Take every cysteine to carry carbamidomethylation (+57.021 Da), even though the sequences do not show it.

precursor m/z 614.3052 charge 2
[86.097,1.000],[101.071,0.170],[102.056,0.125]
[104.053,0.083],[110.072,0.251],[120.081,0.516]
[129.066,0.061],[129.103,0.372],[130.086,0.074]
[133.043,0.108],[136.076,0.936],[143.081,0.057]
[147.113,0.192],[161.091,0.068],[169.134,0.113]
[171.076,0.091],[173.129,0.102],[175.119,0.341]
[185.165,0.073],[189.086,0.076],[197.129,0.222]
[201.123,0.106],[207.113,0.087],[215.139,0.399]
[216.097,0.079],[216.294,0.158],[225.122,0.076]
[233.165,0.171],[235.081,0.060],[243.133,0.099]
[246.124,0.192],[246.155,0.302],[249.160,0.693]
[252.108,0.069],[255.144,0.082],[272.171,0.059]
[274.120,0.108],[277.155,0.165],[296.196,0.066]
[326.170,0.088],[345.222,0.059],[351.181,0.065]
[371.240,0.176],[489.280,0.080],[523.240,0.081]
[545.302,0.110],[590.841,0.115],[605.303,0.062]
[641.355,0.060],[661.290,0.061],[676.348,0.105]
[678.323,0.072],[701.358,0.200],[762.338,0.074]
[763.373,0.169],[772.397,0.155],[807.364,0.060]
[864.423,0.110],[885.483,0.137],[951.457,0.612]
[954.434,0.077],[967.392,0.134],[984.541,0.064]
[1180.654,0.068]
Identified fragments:
| m/z | ion |
|---|---|
| 175.119 | y1 |
| 345.222 | y3 |
| 545.302 | y5 |
| 676.348 | y6 |
| 763.373 | y7 |
| 864.423 | y8 |
| 951.457 | y9 |
| 277.155 | b2 |
| 954.434 | b9 |
| 249.160 | a2 |
| 605.303 | p-H2O++ |
| 161.091 | internal ST-CO |
| 171.076 | internal ST-H2O |
| 173.129 | internal LS-CO |
| 189.086 | internal ST |
| 201.123 | internal LS |
| 86.097 | immonium L/I |
| 102.056 | immonium E |
| 104.053 | immonium M |
| 136.076 | immonium Y |
Matches:
1. YLSTSMAEAVR - very high
Precursor mass error: -0.6 ppm | Residues whose order the peaks leave open: Y1-L2, A7-E8

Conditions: The material is from Giardia duodenalis assemblage B. The sample: strain: WBC6; material: trophozoites; genotype: wild type (untransfected); medium: modified TYI-S-33. Protease for the digest: trypsin. The measurements used Q Exactive HF as the mass spectrometer and HCD for fragmentation.